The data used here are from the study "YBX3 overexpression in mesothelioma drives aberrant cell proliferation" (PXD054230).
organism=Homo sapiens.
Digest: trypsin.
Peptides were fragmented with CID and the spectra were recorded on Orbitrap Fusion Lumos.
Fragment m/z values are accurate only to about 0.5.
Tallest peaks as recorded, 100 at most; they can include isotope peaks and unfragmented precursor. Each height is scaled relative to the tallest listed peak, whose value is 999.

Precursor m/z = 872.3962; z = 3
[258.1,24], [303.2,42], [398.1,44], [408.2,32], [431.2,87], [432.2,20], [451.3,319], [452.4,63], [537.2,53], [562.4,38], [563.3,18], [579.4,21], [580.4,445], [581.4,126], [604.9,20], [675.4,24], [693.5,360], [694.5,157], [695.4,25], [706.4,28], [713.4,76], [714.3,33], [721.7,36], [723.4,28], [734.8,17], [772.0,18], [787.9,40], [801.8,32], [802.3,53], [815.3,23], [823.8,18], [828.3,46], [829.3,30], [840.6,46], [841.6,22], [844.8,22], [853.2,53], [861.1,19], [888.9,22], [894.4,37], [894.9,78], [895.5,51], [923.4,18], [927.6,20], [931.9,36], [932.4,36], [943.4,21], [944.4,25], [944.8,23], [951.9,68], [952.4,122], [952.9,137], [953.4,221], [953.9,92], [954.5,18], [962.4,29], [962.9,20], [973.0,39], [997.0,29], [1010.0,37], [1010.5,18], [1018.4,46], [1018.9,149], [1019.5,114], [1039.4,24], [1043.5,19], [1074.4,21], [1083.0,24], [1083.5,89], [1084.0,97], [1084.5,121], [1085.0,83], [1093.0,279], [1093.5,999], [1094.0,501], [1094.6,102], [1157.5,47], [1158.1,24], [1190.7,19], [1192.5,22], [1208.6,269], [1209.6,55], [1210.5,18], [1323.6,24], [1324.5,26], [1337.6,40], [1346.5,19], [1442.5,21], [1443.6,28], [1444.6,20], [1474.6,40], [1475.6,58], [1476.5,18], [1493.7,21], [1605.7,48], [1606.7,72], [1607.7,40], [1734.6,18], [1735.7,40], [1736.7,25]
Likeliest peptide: (ac)-MEQPGQDPTSDDVMDSFLEK(tmtpro)
Estimated confidence: 99%
Calculated monoisotopic mass: 2614.1739 Da | Precursor mass error: -2.7 ppm | Bond coverage: 10 of 19 | Protein match: Tetratricopeptide repeat protein 4 (TTC4, O95801) | Protein positions: 1-20 | Order not fixed by the main ion series: M1-E2, P4-Q6, P8-V13, M14-D15
Ions assigned:
b2	303.2
b3	431.2
b3 isotope	432.2
y1	451.3
y1 isotope	452.4
y2-H2O	562.4
y2-H2O isotope	563.3
y2	580.4
y2 isotope	581.4
y3	693.5
y3 isotope	694.5
b6	713.4
b6 isotope	714.3
b7	828.3
b7 isotope	829.3
y4	840.6
y4 isotope	841.6
b15 2+	844.8
y13 2+	894.4
y5	927.6
y14 2+	952.4
b17-H2O 2+	952.9
b18 2+	1018.4
b19 2+	1083.0
y17-H2O 2+	1084.0
y17 2+	1093.0
b13	1442.5